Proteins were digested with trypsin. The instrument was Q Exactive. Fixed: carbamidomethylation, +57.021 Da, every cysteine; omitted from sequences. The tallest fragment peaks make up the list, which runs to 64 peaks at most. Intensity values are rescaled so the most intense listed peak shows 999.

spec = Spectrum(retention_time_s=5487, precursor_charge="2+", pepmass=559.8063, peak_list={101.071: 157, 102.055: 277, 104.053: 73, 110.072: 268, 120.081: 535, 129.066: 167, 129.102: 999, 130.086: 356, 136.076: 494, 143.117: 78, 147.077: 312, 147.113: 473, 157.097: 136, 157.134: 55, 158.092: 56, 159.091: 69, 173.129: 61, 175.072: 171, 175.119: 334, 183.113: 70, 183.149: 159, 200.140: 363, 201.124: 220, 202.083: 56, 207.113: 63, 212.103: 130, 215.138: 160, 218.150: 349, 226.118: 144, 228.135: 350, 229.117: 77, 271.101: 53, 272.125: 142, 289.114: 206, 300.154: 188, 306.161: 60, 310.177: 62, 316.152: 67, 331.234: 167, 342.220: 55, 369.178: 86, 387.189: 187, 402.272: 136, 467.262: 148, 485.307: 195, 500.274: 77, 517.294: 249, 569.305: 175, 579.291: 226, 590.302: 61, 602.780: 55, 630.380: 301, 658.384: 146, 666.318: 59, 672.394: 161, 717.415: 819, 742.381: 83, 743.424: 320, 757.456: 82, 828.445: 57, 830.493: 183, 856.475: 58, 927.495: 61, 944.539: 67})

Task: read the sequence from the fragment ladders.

The precursor has m/z 559.8063 and charge 2+, which gives a neutral mass of 1117.598 Da.

Take water plus a proton (19.018) as the start and read the y series from the C-terminus:
y1 147.113: +128.095 = K
y2 218.150: +71.037 = A
y3 331.234: +113.084 = L/I
y4 402.272: +71.038 = A
y5 517.294: +115.022 = D
y6 630.380: +113.086 = L/I
y7 717.415: +87.035 = S
y8 830.493: +113.078 = L/I
y9 944.539: +114.046 = N
Step from the last y ion to MH+: 174.07 = possibly S + S

b ladder, starting at 1.007 for a proton, read from the N-terminus:
b2 175.072: +174.065 = possibly S + S
b3 289.114: +114.042 = N

The steps fix [174.065 Da]NLSLDALAK, where a mass stands for residues that they leave open. Read L as L or I.

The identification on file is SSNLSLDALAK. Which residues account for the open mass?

174.065 = SS (calculated 174.064)
Peptide mass: 1117.598 Da (calculated).

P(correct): 0.99
Matched peaks:
y1-H2O+: 129.10
y1-NH3+: 130.09
a2+: 147.08
y1+: 147.11
b2+: 175.07
y2-H2O+: 200.14
y2-NH3+: 201.12
y2+: 218.15
b3-H2O+: 271.10
b3+: 289.11
int. LDA: 300.15
int. SLD: 316.15
y3+: 331.23
int. SLDA: 387.19
y4+: 402.27
y5-NH3+: 500.27
y5+: 517.29
y6+: 630.38
y7+: 717.42
y8+: 830.49
y9+: 944.54